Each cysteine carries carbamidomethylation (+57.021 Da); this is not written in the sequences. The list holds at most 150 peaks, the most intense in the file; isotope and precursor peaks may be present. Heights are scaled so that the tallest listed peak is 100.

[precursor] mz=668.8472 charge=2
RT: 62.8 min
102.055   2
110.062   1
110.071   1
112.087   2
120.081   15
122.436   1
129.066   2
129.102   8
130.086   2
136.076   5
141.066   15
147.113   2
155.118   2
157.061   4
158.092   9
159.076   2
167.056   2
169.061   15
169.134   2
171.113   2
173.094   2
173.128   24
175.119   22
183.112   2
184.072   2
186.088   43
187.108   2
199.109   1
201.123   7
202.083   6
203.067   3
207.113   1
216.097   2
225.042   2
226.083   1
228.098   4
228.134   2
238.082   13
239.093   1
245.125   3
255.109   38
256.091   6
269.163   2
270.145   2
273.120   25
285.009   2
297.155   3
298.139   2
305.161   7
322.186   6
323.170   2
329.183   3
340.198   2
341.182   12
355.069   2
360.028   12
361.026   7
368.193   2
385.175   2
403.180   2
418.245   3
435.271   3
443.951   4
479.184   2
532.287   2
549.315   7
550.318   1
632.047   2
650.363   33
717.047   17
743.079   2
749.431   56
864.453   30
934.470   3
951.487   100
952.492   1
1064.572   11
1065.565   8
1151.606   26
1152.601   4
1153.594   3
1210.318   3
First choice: ANSLSDVTNLFR [0.99]
Modified residues: none | Calculated mass: 1335.6783 Da | Precursor error: +1.2 ppm | Explained intensity: 76% | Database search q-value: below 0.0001 | Protein match: shikimate dehydrogenase (NADP(+)) (FUT82_02890, A0A0B7H2V4) | Precursor neutral mass: 1335.680 Da | Stretches of unproven order: A1-N2
Marked peaks: 112.087 is immonium R-NH3 | 120.081 is immonium F | 158.092 is a2 | 169.061 is b2-NH3 | 173.128 is int(SL-CO) | 175.119 is y1 | 183.112 is int(SL-H2O) | 184.072 is int(NS-H2O) | 186.088 is b2 | 201.123 is int(SL) | 202.083 is int(NS) | 203.067 is int(SD) | 216.097 is int(TN) | 228.134 is int(NL) | 245.125 is a3 | 255.109 is b3-H2O | 256.091 is b3-NH3 | 273.120 is b3 | 305.161 is y2-NH3 | 322.186 is y2 | 329.183 is int(TNL) | 368.193 is b4-H2O | 403.180 is int(SLSD) | 418.245 is y3-NH3 | 435.271 is y3 | 532.287 is y4-NH3 | 549.315 is y4 | 550.318 is y4 iso1 | 650.363 is y5 | 749.431 is y6 | 864.453 is y7 | 934.470 is y8-NH3 | 951.487 is y8 | 952.492 is y8 iso1 | 1064.572 is y9 | 1151.606 is y10 | 1152.601 is y10 iso1

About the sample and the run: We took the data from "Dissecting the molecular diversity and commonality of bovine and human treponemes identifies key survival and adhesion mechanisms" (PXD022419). The sample: material: cell pellet. The protein sample was treated with trypsin for digestion. What were the spectra measured on? Q Exactive.